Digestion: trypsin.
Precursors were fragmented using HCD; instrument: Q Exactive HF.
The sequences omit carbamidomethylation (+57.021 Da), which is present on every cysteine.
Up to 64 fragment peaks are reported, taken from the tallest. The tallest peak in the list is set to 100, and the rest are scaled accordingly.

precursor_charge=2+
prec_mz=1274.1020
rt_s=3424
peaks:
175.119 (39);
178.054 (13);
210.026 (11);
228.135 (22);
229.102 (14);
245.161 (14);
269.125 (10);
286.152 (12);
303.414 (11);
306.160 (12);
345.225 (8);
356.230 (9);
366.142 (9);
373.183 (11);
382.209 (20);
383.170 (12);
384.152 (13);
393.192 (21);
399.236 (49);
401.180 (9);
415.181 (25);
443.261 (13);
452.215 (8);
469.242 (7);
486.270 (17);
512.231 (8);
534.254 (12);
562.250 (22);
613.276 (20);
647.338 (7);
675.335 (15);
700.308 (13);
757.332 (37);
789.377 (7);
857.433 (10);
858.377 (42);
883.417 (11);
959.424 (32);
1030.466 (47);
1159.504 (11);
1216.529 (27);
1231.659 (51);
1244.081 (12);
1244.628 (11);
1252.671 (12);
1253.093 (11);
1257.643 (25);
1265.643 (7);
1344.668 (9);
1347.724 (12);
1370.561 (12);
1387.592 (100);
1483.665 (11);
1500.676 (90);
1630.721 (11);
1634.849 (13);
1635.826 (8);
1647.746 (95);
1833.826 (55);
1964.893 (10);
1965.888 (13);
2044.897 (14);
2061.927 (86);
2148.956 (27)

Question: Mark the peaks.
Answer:
1387.592,y14+
1647.746,y16+
1500.676,y15+
2061.927,y19+
1833.826,y17+
399.236,b3+
1030.466,y10+
858.377,y8+
175.119,y1+
757.332,y7+
959.424,y9+
1216.529,y12+
2148.956,y20+
415.181,PMW internal
228.135,b2+
562.250,PMWF internal
393.192,y3+
613.276,y5+
382.209,b3-NH3+
486.270,b4+
675.335,PMWFL internal
2044.897,y19-NH3+
229.102,PM internal
700.308,y6+
306.160,y2+
286.152,NK(carb) internal
1370.561,y14-NH3+
373.183,NK(carb)S internal
1483.665,y15-NH3+
1159.504,y11+
1630.721,y16-NH3+
883.417,b7-NH3+
789.377,PMWFLN internal
469.242,b4-NH3+

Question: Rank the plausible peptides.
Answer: INK(carb)SPMWFLNGGEATTGSGYSMR
Estimated probability: 85%
Competing matches: none of these (confidence 15%)

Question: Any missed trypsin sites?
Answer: Zero missed sites.

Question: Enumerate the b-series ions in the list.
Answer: b2, b3 and b4.

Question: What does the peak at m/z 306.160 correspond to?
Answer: mz=306.160; ion=y2+; description=the last 2 residues (MR), charge 1+

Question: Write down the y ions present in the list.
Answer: y1, y2, y3, y5, y6, y7, y8, y9, y10, y11, y12, y14, y15, y16, y17, y19 and y20.